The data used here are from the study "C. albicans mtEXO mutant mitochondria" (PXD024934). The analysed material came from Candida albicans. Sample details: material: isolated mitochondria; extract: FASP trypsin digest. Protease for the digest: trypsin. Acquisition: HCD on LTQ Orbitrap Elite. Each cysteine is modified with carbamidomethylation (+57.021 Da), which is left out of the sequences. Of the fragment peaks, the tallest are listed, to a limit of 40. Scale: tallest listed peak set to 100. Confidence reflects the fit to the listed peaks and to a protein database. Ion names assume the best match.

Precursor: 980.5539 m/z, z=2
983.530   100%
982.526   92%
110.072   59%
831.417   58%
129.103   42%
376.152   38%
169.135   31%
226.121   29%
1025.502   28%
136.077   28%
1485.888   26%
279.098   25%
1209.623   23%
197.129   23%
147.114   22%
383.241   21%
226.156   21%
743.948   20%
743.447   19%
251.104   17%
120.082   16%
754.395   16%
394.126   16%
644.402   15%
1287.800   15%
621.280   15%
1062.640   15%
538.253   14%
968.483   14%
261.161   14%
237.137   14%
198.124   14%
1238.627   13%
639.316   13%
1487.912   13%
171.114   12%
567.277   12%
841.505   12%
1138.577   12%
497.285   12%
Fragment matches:
| m/z | ion |
|---|---|
| 147.114 | y1 |
| 383.241 | y3 |
| 1062.640 | y9 |
| 1287.800 | y11 |
| 644.402 | y11++ |
| 1485.888 | y13 |
| 743.447 | y13++ |
| 841.505 | y15++ |
| 279.098 | b2 |
| 376.152 | b3 |
| 1238.627 | b11 |
| 129.103 | y1-H2O |
| 251.104 | a2 |
| 110.072 | H immonium |
| 136.077 | Y immonium |
| 743.948 | y13++ 13C |
Leading candidate: DYPVPTPKPNELLIHVK
Chance of being right: 99%
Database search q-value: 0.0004; From protein: Alcohol dehydrogenase 1 (ADH1, P43067); Organism: Candida albicans; Stretches of unproven order: D1-Y2, P5-T6, P7-K8, P9-E11, H15-V16